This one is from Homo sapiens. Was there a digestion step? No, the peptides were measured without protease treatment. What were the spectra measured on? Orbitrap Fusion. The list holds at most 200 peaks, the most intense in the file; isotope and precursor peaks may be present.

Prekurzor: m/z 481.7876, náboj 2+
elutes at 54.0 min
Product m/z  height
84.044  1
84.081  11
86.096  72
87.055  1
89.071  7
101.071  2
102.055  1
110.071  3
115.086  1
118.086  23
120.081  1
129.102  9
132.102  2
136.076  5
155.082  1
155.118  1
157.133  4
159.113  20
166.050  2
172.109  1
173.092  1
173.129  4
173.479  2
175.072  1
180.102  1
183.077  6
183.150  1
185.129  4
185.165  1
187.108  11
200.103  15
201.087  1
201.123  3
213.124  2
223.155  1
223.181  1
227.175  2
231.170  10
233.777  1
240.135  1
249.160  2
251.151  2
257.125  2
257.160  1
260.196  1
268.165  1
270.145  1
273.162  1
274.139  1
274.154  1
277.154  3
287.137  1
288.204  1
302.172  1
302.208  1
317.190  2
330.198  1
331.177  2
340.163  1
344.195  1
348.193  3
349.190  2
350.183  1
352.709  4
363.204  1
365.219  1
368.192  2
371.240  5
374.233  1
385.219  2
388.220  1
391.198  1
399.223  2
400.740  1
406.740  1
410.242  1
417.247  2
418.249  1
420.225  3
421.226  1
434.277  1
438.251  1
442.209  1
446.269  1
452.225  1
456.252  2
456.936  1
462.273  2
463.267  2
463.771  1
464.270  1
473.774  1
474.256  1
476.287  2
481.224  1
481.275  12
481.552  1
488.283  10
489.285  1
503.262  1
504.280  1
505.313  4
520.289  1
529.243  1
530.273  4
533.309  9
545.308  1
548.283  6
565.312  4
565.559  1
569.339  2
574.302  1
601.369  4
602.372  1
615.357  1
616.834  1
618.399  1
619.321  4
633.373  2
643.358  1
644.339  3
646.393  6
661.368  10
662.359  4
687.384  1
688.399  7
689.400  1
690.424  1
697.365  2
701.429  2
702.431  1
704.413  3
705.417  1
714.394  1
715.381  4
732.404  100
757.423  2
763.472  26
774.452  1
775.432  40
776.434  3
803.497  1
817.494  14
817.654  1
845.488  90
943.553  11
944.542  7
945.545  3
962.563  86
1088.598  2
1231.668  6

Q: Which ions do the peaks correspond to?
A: 732.404: b7, 845.488: b8, 962.563: p, 86.096: imm L/I, 763.472: y7, 118.086: y1, 200.103: b2, 817.494: a8, 84.081: imm K-17, 231.170: y2, 661.368: b6, 183.077: b2-17, 548.283: b5, 136.076: imm Y, 157.133: internal-IA-28, 185.129: internal-IA, 715.381: b7-17, 530.273: b5-18, 348.193: internal-YIA, 644.339: b6-17, 704.413: a7, 277.154: internal-YI, 249.160: internal-YI-28, 257.125: b3, 462.273: internal-GKYI, 633.373: a6, 476.287: internal-KYIA, 101.071: imm Q, 385.219: b4, 368.192: b4-17, 349.190: internal-GKY, 714.394: b7-18, 84.044: imm Q-17, 302.208: y3, 643.358: b6-18, 446.269: y8(2+), 172.109: a2, 520.289: a5, 705.417: a7 iso1

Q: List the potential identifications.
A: AQGKYIAIV
ID confidence: 99%
Not ruled out: none
Further peaks fit a co-eluting peptide: SVSSLAERL (2+, m/z 481.27): 132.102: y1, 187.108: b2, 274.139: b3, 288.204: y2, 417.247: y3, 474.256: b5, 488.283: y4, 601.369: y5, 688.399: y6, 775.432: y7